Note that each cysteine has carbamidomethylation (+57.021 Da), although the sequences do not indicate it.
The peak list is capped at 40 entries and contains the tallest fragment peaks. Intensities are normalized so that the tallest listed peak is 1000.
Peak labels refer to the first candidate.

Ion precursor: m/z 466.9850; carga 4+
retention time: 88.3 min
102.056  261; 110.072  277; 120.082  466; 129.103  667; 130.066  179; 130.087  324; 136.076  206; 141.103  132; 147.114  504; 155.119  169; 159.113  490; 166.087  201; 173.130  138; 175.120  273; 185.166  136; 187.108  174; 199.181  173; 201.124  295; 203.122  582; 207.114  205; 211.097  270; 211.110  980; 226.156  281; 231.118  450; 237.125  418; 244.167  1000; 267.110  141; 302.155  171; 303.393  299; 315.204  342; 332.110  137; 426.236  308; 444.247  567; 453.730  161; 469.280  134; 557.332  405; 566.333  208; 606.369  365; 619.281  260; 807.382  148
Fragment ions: 147.114 y1, 244.167 y2, 315.204 y3, 444.247 y4, 557.332 y5, 267.110 b2, 807.382 b6, 453.730 b7 2+, 619.281 b10 2+, 129.103 y1-H2O, 130.087 y1-NH3, 226.156 y2-H2O, 426.236 y4-H2O, 332.110 internal-SED, 102.056 immonium E, 110.072 immonium H
Peptide call: HEKPWEVSEDALEAPK
Estimated probability: 99%
Next best: -
Modified residues: none
Elemental formula: C83H125N21O28
Precursor error: +5.7 ppm
Explained intensity: 45%
Species: Drosophila melanogaster

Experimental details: The specimen is from Drosophila melanogaster. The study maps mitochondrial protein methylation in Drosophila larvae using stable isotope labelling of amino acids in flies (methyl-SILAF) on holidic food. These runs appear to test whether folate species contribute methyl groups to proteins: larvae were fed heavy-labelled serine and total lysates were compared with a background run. Proteolysis: trypsin. The fragmentation method was HCD.